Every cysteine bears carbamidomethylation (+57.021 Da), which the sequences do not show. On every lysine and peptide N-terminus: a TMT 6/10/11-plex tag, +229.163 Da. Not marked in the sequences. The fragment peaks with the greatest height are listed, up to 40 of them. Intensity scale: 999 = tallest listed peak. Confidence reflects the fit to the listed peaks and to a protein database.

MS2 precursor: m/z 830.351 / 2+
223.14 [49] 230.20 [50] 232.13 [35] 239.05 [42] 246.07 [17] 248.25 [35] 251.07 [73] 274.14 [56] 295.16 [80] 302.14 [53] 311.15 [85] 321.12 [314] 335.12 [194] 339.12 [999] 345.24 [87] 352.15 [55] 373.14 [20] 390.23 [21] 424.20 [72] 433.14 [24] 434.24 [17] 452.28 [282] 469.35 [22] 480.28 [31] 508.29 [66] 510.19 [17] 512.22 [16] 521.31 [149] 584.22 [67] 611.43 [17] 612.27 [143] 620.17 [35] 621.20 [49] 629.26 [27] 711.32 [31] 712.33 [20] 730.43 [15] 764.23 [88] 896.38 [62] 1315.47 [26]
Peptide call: DYLCDGQEDCR
How sure: 90%
Modified residues: only the fixed ones
Chemical formula: C63[13C]4H103N18[15N]O26S2
Explained intensity: 18%
Bonds covered: 5 of 10
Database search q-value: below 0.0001
Order taken from the database: C4-D5, G6-D9, C10-R11
What each peak is:
335.12,y2
764.23,y6
345.24,b1
508.29,b2
896.38,b5
621.20,b3
480.28,a2
1315.47,y10
433.14,y3-NH3

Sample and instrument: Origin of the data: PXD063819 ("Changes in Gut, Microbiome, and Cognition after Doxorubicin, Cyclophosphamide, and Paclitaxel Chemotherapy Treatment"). The material is from Mus musculus. Peptides were generated by digestion with trypsin. Instrument | Orbitrap Eclipse. Fragment m/z values are accurate only to about 0.5.